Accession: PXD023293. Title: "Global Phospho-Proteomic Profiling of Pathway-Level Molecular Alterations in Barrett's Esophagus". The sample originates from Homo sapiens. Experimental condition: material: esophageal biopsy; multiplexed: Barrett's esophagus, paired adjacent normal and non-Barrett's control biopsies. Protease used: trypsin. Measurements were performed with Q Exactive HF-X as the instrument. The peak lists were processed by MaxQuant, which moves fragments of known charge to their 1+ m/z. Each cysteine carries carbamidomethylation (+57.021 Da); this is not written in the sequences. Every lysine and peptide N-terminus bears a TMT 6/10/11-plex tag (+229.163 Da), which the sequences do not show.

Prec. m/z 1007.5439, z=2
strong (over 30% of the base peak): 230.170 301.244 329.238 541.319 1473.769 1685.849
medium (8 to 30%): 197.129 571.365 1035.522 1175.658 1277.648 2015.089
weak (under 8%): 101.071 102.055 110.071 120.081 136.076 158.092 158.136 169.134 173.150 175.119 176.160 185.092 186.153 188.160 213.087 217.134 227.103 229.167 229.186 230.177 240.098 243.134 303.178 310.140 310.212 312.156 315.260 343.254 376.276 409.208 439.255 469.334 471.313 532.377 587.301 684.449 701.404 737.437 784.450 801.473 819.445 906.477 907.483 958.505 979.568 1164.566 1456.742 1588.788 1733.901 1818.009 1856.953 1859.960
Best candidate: VPDPVLEESFQQLQR - high
Modified residues: only the fixed ones; Backbone bonds with an ion: 10 of 14; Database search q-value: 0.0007
Explained peaks: whole tag (230.170); y12 (1473.769); b1 (329.238); a1 (301.244); b3 (541.319); y14 (1685.849); y10 (1277.648); y8 (1035.522); internal-PV (197.129); y1 (175.119); internal-PV-CO (169.134); internal-PD (213.087); y9 (1164.566); y7 iso1 (907.483); y7 (906.477); y12-NH3 (1456.742); internal-PVL (310.212); immonium F (120.081); internal-PDPV (409.208); b5 (737.437); immonium Q (101.071); internal-PDP (310.140); y6 (819.445); y2 (303.178); internal-PVLE (439.255); b7 (979.568); internal-LE (243.134); y13 (1588.788); internal-PD-CO (185.092); y1-NH3 (158.092); immonium E (102.055); internal-DPV (312.156)